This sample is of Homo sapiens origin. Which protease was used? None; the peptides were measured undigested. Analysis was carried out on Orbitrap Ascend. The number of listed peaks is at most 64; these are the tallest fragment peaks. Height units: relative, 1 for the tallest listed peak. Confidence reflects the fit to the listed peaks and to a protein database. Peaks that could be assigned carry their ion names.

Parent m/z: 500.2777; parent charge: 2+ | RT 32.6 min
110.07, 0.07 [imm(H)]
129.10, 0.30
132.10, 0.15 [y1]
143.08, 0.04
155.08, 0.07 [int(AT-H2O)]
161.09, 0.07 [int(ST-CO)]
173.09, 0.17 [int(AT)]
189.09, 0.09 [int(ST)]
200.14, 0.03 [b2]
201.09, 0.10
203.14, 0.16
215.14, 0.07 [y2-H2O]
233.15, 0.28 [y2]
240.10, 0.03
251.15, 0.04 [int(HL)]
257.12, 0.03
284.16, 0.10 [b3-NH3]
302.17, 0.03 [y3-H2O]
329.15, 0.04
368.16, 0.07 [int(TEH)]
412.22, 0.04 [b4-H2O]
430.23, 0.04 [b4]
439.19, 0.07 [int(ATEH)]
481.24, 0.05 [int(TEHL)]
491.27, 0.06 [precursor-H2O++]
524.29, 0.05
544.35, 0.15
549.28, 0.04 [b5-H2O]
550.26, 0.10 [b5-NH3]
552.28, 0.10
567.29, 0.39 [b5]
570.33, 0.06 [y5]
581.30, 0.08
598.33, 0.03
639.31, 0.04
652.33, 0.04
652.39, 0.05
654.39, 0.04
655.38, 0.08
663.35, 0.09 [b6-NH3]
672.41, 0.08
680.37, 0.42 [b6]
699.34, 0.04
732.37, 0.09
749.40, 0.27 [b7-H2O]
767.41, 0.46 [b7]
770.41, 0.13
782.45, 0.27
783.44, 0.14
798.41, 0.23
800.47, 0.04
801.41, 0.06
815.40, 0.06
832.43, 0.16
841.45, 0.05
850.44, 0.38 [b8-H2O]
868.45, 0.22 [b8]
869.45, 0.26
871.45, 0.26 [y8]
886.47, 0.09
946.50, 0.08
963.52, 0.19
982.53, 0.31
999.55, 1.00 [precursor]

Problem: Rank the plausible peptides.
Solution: KATEHLSTL (confidence 0.99)
Further peaks fit a co-eluting peptide: AEQQGKGVAL, charge 2, m/z 500.78; its peaks: b2 = 201.09; y2 = 203.14; b3 = 329.15; y6 = 544.35; y7 = 672.41; b7 = 699.34; b8 = 798.41; y8 = 800.47; b9 = 869.45